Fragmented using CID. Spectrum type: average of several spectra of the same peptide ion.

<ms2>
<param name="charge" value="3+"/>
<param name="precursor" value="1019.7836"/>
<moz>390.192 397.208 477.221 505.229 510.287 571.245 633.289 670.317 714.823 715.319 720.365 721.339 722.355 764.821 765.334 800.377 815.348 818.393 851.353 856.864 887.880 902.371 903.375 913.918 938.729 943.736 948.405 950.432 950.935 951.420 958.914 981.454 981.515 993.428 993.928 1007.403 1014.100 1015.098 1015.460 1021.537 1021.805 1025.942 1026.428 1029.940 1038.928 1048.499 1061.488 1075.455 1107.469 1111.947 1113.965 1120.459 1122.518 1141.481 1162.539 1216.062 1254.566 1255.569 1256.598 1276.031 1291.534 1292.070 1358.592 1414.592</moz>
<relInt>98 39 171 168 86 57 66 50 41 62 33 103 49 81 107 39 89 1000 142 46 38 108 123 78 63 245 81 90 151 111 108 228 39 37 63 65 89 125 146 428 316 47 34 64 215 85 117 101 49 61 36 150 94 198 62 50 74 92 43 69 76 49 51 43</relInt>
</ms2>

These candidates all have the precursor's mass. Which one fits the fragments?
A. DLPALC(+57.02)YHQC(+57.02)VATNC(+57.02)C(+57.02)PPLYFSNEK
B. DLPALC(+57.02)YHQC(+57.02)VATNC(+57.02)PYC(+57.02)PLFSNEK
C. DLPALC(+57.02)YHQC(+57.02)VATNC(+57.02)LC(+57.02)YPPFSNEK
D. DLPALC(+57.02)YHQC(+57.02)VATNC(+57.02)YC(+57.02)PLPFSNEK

Answer: C

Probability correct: 99%
Fragment ions:
818.39  y(7)
943.74  y(23)^3
981.45  y(8)
1038.93  b(17)^2
1141.48  y(9)
477.22  y(4)
1120.46  b(18)^2
902.37  b(15)^2
958.91  b(16)^2
765.33  b(13)^2
721.34  y(6)
390.19  y(3)
1255.57  y(10) iso1
815.35  y(13)^2
1014.10  p-NH3^3
510.29  b(5)
764.82  y(12)^2
1254.57  y(10)
1111.95  b(18)-NH3^2
571.25  y(9)^2
670.32  b(6)
722.36  y(6) iso1
1414.59  y(11)
800.38  y(7)-H2O